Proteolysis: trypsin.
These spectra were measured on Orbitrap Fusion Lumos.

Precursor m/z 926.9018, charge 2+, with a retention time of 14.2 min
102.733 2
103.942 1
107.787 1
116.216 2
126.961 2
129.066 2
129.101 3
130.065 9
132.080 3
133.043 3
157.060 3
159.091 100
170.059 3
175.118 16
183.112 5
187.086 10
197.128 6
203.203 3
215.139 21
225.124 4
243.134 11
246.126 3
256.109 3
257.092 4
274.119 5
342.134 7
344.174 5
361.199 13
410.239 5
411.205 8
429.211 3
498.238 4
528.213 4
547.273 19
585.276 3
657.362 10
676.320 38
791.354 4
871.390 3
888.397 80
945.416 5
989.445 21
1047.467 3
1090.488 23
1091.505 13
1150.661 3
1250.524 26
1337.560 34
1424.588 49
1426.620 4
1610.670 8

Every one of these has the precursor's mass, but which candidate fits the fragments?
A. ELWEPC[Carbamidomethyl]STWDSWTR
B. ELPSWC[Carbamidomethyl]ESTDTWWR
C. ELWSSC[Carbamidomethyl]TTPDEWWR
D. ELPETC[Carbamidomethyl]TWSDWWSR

Best fit: C
The counts of b and y ions that match are 5 for A, 5 for B, 14 for C and 3 for D.

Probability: 99%
Fragment assignments:
| m/z | ion |
|---|---|
| 133.043 | imm(C(cam)) |
| 159.091 | imm(W) |
| 175.118 | y_1 |
| 215.139 | a_2 |
| 225.124 | b_2-H2O |
| 243.134 | b_2 |
| 246.126 | WS-CO internal |
| 256.109 | WS-H2O internal |
| 274.119 | WS internal |
| 344.174 | y_2-NH3 |
| 361.199 | y_2 |
| 411.205 | b_3-H2O |
| 429.211 | b_3 |
| 498.238 | b_4-H2O |
| 547.273 | y_3 |
| 676.320 | y_4 |
| 791.354 | y_5 |
| 888.397 | y_6 |
| 989.445 | y_7 |
| 1090.488 | y_8 |
| 1250.524 | y_9 |
| 1337.560 | y_10 |
| 1424.588 | y_11 |
| 1610.670 | y_12 |